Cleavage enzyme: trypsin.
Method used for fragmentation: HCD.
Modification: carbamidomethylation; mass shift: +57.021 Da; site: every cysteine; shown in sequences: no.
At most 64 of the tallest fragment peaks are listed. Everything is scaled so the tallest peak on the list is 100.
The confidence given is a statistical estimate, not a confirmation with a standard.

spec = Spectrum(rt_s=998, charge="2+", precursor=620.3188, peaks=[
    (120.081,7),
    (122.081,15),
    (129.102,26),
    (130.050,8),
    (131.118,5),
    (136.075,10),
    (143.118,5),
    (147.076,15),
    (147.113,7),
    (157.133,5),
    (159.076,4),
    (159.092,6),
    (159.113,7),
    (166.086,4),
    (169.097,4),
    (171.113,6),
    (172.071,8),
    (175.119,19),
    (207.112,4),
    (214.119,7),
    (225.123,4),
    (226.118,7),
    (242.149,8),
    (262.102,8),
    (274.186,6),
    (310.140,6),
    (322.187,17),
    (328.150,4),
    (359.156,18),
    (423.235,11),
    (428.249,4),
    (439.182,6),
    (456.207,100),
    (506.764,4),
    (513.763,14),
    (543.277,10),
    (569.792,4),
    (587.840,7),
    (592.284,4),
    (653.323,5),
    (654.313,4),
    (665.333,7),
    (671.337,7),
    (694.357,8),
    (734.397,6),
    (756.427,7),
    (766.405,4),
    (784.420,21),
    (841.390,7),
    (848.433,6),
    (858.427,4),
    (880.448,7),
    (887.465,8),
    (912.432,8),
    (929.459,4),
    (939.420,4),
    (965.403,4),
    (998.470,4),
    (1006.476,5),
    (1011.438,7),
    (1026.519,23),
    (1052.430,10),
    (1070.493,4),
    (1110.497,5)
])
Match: IQDKEGIPPDQ (confidence 65%); IQDKEGLPPDQ (confidence 25%)
The I/L forms fit the peaks equally well.
Marked peaks, assuming the first: 147.076 y1; 262.102 y2; 359.156 y3; 456.207 y4; 998.470 y9; 242.149 b2; 671.337 b6; 784.420 b7; 130.050 y1-17; 439.182 y4-17; 225.123 b2-17; 653.323 b6-18; 654.313 b6-17; 766.405 b7-18; 756.427 a7; 310.140 internal-PPD; 428.249 internal-KEGI